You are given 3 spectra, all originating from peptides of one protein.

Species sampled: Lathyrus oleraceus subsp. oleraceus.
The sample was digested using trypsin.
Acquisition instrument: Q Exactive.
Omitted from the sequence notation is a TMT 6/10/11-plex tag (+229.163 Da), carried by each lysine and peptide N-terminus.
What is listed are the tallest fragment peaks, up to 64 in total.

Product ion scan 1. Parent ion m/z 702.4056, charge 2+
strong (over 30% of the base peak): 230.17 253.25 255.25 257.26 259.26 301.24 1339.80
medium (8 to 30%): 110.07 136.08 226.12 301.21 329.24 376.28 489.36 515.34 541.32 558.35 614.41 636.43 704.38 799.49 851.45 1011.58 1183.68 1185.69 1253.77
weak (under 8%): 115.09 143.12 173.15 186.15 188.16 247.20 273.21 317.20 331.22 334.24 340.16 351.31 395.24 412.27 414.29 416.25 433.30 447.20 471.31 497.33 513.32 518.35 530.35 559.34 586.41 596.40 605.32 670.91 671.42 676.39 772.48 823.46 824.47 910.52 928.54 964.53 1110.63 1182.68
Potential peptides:
  VM(ox)EYFIK 99%
Matched peaks:
intact tag	230.17
a_1	301.24
y_1	376.28
b_1	329.24
b_4-CH4SO	704.38
b_3-CH4SO	541.32
b_5-CH4SO	851.45
y_2	489.36
y_3	636.43
y_4	799.49
Imm-Y	136.08
b_2-CH4SO	412.27
b_6-CH4SO	964.53
y_5	928.54
b_3	605.32
y_5-H2O	910.52

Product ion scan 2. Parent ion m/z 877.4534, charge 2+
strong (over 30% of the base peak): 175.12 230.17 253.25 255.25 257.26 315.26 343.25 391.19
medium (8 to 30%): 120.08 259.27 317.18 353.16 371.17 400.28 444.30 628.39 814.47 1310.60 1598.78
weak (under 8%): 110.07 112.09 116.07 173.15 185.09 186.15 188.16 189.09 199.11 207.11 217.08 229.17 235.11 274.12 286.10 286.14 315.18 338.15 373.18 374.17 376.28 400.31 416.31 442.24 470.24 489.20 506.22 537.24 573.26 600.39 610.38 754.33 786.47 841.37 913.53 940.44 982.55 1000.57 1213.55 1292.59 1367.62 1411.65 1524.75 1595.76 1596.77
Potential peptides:
  ITPSWVSFTDSER 99%
Matched peaks:
intact tag	230.17
y_3	391.19
b_1	343.25
a_1	315.26
y_1	175.12
y_11	1310.60
b_2	444.30
b_4	628.39
b_5	814.47
Imm-F	120.08
int PSW	371.17
int PSW-H2O	353.16
a_5	786.47
a_2	416.31
y_7	841.37
b_6	913.53
y_11-H2O	1292.59
y_12	1411.65
y_3-H2O	373.18
y_8	940.44
y_4	506.22
Imm-R-NH3	112.09
a_4	600.39
b_7-H2O	982.55
int PSWV	470.24
y_4-NH3	489.20
b_7	1000.57
b_4-H2O	610.38
y_6	754.33
int TPS	286.14
y_10	1213.55
y_3-NH3	374.17

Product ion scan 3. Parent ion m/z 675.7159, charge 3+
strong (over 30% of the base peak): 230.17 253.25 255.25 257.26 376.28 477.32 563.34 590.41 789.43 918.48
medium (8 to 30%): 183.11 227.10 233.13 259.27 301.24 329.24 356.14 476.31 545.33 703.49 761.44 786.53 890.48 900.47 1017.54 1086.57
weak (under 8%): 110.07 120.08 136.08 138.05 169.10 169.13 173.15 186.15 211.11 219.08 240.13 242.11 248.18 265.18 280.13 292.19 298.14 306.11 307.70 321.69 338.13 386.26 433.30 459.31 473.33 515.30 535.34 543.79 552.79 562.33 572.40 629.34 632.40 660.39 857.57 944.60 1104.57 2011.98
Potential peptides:
  VFSPEEVSAM(ox)ILTK 99%
Matched peaks:
b_6	918.48
b_5	789.43
b_3	563.34
y_2	477.32
y_3	590.41
intact tag	230.17
y_1	376.28
y_4	703.49
b_2	476.31
b_1	329.24
b_3-H2O	545.33
a_6	890.48
int PEE	356.14
y_5-CH4SO	786.53
b_8-H2O	1086.57
b_7	1017.54
b_6-H2O	900.47
int PE	227.10
a_5	761.44
a_1	301.24
b_8	1104.57
int SAM(ox)	306.11
a_3	535.34
int AM(ox)	219.08
y_6-CH4SO	857.57
Imm-F	120.08
b_4	660.39
y_3-H2O	572.40
a_4	632.40
y_7-CH4SO	944.60
y_2-H2O	459.31
int PEE-H2O	338.13

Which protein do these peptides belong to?
Luminal-binding protein 4 (KIW84_070671, A0A9D4ZUR5, Pisum sativum).

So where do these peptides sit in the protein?
ITPSWVSFTDSER (82-94), VFSPEEVSAMILTK (159-172), VMEYFIK (282-288).

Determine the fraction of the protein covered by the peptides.
Sequence coverage: 34/681 residues, 5%.